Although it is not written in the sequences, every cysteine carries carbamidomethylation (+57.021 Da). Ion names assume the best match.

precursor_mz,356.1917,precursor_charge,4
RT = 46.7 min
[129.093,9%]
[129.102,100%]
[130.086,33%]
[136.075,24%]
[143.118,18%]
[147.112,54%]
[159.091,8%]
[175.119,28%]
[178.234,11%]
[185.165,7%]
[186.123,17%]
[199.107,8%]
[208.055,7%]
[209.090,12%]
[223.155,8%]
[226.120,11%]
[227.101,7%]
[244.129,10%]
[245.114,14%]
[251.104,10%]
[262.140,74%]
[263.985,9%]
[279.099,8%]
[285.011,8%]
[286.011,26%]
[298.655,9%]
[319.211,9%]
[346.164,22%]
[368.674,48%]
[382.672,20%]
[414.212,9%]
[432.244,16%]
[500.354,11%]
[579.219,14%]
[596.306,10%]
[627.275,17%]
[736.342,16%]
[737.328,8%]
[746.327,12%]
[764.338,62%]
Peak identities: y1 = 147.112, y2 = 262.140, y4 = 432.244, b2 = 186.123, b5 = 627.275, b6 = 764.338, b6^2 = 382.672, y1-18 = 129.102, y1-17 = 130.086, y2-18 = 244.129, y2-17 = 245.114, b6-18 = 746.327, a6 = 736.342, DY-28 internal = 251.104, DY internal = 279.099, YHI internal = 414.212, DYYH internal = 579.219, imm Y = 136.075
Sequence: GKDYYHILGIDK
Posterior probability: 0.99
Mods: none
Molecular formula: C66H100N16O19
Theoretical neutral mass: 1420.7351 Da
Matched intensity: 63%
Bonds covered: 6 of 11
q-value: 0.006
Source protein: DnaJ homolog subfamily B member 4 (Dnajb4, Q9D832)
Location: 2-13
Residues whose order the peaks leave open: G1-K2, D3-Y5, G9-I10

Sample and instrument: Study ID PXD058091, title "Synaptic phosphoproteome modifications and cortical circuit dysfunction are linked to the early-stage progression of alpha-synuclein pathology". The sample originates from Mus musculus. Sample details: strain: C57; material: sensorimotor cortex homogenate; treatment: alpha-synuclein preformed fibrils; time: 3 months post-injection; extract: phosphopeptide enrichment (PolyMAC). Protein cleavage by trypsin. Instrument and fragmentation method: Orbitrap Fusion Lumos, HCD.